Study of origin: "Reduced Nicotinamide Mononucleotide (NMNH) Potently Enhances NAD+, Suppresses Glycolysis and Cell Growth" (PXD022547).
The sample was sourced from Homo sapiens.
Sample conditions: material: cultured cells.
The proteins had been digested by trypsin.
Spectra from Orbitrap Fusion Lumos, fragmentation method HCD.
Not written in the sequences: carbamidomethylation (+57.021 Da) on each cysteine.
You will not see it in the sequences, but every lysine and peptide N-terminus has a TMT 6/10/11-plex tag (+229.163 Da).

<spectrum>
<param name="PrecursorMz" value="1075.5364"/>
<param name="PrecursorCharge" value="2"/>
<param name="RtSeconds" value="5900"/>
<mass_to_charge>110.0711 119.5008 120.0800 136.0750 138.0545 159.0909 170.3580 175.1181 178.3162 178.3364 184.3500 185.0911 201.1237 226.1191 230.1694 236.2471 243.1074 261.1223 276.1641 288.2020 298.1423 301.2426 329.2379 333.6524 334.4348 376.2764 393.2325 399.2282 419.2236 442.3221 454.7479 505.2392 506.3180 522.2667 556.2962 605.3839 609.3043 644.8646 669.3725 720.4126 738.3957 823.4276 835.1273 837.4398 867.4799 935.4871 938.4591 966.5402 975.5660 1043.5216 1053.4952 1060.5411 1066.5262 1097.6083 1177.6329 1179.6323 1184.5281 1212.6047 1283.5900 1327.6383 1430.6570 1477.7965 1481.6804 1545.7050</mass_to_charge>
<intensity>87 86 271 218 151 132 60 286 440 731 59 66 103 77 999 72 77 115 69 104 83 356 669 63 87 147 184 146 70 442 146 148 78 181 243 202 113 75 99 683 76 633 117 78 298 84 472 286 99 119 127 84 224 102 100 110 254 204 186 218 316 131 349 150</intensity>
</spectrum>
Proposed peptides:
  VLYDFVMDDTISPYSR | very high, 99%
Formula: C95[13C]4H149N20[15N]O30S
Monoisotopic mass: 2149.0604 Da
Explained intensity: 62%
Backbone bonds with an ion: 12 of 15
Source protein: Sphingolipid delta(4)-desaturase DES1 (DEGS1, O15121)
Residues: 296-311
Stretches of unproven order: T10-I11, P13-S15
Marked peaks: F immonium at 120.0800, Y immonium at 136.0750, y1 at 175.1181, internal SP at 185.0911, internal IS at 201.1237, cleaved tag at 230.1694, internal PY at 261.1223, a1 at 301.2426, b1 at 329.2379, b2 at 442.3221, y4-NH3 at 505.2392, y4 at 522.2667, b3 at 605.3839, y5 at 609.3043, b4 at 720.4126, y7 at 823.4276, b5 at 867.4799, y8 at 938.4591, b6 at 966.5402, y9 at 1053.4952, precursor-H2O++ at 1066.5262, y10 at 1184.5281, b8 at 1212.6047, y11 at 1283.5900, b9 at 1327.6383, y12 at 1430.6570, y13 at 1545.7050